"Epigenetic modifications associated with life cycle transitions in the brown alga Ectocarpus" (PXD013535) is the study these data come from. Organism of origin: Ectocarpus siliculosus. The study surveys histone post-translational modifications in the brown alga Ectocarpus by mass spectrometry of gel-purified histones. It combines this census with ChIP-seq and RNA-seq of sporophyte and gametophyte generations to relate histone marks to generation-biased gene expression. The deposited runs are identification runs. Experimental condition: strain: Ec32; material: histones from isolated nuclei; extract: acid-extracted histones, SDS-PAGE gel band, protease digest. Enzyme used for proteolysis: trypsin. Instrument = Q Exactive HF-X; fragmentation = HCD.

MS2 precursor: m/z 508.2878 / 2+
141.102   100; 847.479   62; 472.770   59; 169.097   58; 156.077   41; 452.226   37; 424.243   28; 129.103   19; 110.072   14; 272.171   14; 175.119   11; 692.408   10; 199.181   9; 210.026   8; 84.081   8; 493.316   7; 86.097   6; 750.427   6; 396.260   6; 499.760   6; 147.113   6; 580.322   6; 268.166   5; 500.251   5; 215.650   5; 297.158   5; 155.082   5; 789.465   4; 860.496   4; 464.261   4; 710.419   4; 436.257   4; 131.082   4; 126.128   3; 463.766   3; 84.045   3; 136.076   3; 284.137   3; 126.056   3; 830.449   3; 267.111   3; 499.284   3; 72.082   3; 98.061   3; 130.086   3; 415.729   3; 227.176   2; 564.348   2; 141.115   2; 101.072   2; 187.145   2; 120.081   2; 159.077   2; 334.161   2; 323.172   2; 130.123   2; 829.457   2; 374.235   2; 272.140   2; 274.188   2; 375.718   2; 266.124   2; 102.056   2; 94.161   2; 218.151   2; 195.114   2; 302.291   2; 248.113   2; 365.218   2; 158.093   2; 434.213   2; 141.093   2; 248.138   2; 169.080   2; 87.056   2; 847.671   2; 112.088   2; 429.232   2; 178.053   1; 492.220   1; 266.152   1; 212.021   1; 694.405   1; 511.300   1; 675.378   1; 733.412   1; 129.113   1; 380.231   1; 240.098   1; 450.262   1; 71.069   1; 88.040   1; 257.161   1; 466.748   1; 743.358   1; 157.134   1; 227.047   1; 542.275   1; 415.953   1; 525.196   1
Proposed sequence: APPGLKPAQH, probability 99%
Molecular formula: C46H74N14O12
Calculated monoisotopic mass: 1014.5611 Da
Precursor error: -0.0 ppm
Intensity explained: 72%
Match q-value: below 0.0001
Labelled peaks:
y_1: 156.077
y_2: 284.137
y_4: 452.226
y_5: 580.322
y_7: 750.427
y_7 2+: 375.718
y_8: 847.479
y_8 2+: 424.243
y_9 2+: 472.770
b_2: 169.097
b_3: 266.152
b_4: 323.172
b_5: 436.257
b_6: 564.348
b_9: 860.496
y_2-H2O: 266.124
y_2-NH3: 267.111
y_4-H2O: 434.213
y_8-NH3: 830.449
y_8-NH3 2+: 415.729
y_9-NH3 2+: 464.261
b_3-H2O: 248.138
a_2: 141.102
prec-H2O 2+: 499.284
int. PG: 155.082
int. PP: 195.114
int. PGL: 268.166
int. PAQ: 297.158
int. PPGL: 365.218
int. PGLK: 396.260
int. PPGLK: 493.316
Q-NH3 immonium: 84.045
K-NH3 immonium: 84.081
L/I immonium: 86.097
Q immonium: 101.072
H immonium: 110.072